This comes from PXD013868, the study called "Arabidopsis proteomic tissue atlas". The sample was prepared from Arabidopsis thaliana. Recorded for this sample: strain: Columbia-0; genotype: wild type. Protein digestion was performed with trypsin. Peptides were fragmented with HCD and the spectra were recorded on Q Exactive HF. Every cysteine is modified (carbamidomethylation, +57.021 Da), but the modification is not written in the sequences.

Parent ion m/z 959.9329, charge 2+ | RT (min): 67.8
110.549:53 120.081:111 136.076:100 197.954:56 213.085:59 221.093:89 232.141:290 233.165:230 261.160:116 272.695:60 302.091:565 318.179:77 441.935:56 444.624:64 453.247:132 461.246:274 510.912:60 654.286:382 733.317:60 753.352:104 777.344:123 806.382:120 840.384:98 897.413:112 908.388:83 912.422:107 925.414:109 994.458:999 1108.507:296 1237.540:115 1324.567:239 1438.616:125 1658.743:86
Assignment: FLGYNSENPGSVGSYN[Deamidated]GR - high
Molecular formula: C83H119N23O30
Calculated mass: 1917.8493 Da
Mass error: +1.0 ppm
Intensity explained: 66%
Bond coverage: 12 of 17
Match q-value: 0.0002
Precursor neutral mass: 1917.851 Da
Interpreted peaks: 232.141 is y2 +GR, 654.286 is y6, 753.352 is y7 +V, 840.384 is y8 +S, 897.413 is y9 +G, 994.458 is y10 +P, 1108.507 is y11 +N, 1237.540 is y12 +E, 1324.567 is y13 +S, 1438.616 is y14 +N, 261.160 is b2 +FL, 318.179 is b3 +G, 925.414 is b8, 908.388 is b8-NH3, 233.165 is a2, 221.093 is internal-GY, 120.081 is imm(F), 136.076 is imm(Y)